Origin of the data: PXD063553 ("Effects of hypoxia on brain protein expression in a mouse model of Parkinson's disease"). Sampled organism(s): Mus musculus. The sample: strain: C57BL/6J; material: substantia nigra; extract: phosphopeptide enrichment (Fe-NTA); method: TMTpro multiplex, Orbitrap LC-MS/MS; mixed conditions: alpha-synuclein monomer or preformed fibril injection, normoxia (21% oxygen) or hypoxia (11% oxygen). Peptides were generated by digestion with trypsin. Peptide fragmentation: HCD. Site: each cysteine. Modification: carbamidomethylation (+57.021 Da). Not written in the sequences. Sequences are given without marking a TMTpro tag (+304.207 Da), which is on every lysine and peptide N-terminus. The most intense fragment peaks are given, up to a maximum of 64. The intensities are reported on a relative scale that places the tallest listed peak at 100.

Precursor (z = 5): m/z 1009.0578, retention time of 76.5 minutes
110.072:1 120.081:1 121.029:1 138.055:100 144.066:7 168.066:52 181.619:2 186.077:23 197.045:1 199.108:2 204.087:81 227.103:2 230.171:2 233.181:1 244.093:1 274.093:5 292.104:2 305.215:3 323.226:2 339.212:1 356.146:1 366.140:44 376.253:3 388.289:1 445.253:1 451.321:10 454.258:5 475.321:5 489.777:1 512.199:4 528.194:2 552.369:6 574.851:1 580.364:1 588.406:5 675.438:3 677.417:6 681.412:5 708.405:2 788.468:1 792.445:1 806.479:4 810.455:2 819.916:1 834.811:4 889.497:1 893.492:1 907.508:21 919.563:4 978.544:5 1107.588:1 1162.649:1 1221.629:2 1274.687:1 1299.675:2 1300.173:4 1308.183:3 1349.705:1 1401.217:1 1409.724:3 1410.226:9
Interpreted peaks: 451.321: y1, 552.369: y2, 681.412: y3, 810.455: y4, 907.508: y5, 454.258: y5 2+, 978.544: y6, 489.777: y6 2+, 1107.588: y7, 1221.629: y8, 376.253: b1, 475.321: b2, 588.406: b3, 675.438: b4, 806.479: b5, 919.563: b6, 1162.649: b8, 792.445: y4-H2O, 889.497: y5-H2O, 445.253: y5-H2O 2+, 788.468: b5-H2O, 138.055: HexNAc fragment oxonium, 144.066: HexNAc fragment oxonium, 168.066: HexNAc-2H2O oxonium, 186.077: HexNAc-H2O oxonium, 204.087: HexNAc oxonium, 274.093: NeuAc-H2O oxonium, 292.104: NeuAc oxonium, 366.140: HexHexNAc oxonium, 512.199: HexHexNAcFuc oxonium, 528.194: Hex2HexNAc oxonium, 1308.183: Y0 2+, 1409.724: Y1 2+, 199.108: int(PE-CO), 227.103: int(PE), 244.093: int(NE), 356.146: int(PEE), 305.215: cleaved tag, 1410.226: Y1 2+ isotope
Assignment: AVISMLN(HexNAc5Hex6Fuc1NeuAc1)ETMNEAPEETK selected as M+1 (high)
Formula: C192[13C]14H341N29[15N]4O105S2 | Monoisotopic mass: 5039.2151 Da | Intensity explained: 91% | Bonds covered: 15 of 17 | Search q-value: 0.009 | Organism: Mus musculus | Precursor neutral mass: 5040.253 Da (M+1 peak)